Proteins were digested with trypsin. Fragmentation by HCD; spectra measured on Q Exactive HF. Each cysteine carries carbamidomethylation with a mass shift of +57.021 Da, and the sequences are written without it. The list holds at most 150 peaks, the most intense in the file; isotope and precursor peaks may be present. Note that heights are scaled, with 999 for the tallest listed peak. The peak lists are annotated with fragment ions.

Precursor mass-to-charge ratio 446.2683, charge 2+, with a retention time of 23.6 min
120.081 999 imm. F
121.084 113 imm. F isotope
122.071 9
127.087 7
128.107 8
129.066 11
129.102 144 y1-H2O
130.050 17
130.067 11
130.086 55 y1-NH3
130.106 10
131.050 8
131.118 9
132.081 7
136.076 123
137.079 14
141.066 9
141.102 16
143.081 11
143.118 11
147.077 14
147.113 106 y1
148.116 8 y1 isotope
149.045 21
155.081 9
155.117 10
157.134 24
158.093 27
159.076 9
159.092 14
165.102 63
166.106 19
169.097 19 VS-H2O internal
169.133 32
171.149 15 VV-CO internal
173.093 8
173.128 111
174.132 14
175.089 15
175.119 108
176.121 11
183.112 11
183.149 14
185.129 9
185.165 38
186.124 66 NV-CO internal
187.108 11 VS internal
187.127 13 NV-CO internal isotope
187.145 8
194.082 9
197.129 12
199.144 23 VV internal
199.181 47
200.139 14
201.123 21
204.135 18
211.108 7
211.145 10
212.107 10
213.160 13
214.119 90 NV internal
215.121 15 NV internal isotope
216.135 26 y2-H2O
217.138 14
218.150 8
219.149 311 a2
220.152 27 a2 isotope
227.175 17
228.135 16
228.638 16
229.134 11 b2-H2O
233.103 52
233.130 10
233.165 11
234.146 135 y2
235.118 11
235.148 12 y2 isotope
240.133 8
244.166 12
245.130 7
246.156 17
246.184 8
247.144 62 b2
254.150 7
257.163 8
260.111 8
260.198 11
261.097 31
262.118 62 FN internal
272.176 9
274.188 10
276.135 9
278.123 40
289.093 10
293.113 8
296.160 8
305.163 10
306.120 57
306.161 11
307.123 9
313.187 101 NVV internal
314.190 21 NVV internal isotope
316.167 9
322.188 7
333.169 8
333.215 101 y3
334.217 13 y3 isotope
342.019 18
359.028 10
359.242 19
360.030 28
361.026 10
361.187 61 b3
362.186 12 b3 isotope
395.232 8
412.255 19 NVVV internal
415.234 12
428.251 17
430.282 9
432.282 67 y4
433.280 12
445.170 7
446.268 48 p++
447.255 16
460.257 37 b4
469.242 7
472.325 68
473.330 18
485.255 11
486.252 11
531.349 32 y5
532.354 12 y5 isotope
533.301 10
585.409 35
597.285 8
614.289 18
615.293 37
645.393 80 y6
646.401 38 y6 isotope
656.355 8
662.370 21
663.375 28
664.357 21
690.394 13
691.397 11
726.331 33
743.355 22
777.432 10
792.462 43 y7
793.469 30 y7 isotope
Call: VFNVVVSK - 0.99
Modifications: none | Chemical formula: C42H70N10O11 | Monoisotopic mass: 890.5226 Da | Mass error: -0.6 ppm | Precursor neutral mass: 890.522 Da